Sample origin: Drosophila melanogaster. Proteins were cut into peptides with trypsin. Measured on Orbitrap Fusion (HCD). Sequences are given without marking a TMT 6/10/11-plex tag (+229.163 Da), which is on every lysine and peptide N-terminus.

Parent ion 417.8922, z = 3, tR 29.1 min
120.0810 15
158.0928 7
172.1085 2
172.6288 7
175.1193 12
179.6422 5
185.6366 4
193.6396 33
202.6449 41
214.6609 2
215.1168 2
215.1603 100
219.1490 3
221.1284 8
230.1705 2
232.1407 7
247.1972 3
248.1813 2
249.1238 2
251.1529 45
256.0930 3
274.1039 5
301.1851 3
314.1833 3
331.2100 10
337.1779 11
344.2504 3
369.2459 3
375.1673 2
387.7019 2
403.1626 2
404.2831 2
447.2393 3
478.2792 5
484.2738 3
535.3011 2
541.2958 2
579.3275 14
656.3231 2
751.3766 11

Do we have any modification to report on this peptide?
No, nothing to report.

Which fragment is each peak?
imm. F at 120.0810, y1-NH3+ at 158.0928, y1+ at 175.1193, b1++ at 193.6396, y2-NH3+ at 215.1168, TF-CO internal at 221.1284, cleaved tag at 230.1705, y2+ at 232.1407, TF internal at 249.1238, b2++ at 251.1529, GDT-H2O internal at 256.0930, GDT internal at 274.1039, y3-NH3+ at 314.1833, y3+ at 331.2100, b4++ at 337.1779, b5++ at 387.7019, y4+ at 478.2792, b2-NH3+ at 484.2738, b3-NH3+ at 541.2958, y5+ at 579.3275, b4-NH3+ at 656.3231, y7+ at 751.3766

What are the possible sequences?
RDGDTFVGR
Assignment confidence: 99%